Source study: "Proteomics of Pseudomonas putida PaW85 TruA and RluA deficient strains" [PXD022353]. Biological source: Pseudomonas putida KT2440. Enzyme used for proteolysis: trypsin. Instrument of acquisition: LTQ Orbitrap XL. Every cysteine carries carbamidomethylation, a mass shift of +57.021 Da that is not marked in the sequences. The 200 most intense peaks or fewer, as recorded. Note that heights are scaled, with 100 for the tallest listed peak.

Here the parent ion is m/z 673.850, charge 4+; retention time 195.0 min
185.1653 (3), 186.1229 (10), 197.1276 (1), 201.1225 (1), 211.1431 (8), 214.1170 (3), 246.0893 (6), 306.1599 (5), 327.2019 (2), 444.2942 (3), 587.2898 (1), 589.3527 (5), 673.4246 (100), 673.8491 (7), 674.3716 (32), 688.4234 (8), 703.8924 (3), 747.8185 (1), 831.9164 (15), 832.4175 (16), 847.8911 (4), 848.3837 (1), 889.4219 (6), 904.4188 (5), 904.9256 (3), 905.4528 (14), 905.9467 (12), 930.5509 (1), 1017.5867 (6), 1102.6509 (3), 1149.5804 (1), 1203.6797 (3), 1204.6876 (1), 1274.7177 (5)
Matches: {"MNAEVGGHLMAGHIATTAEIVELSIK": "90%"}
Modified residues: none
Calculated monoisotopic mass: 2691.3724 Da
From protein: Riboflavin synthase (ribC, Q88IT3)
Location: 90-115
Protein's organism: Pseudomonas putida
Identified fragments:
mz,ion
214.1170,internal VGG
246.0893,b(2)+
589.3527,y(5)+
673.8491,precursor++++
688.4234,y(6)+
930.5509,y(8)+
1203.6797,y(11)+
1204.6876,y(11)+ M+1
1274.7177,y(12)+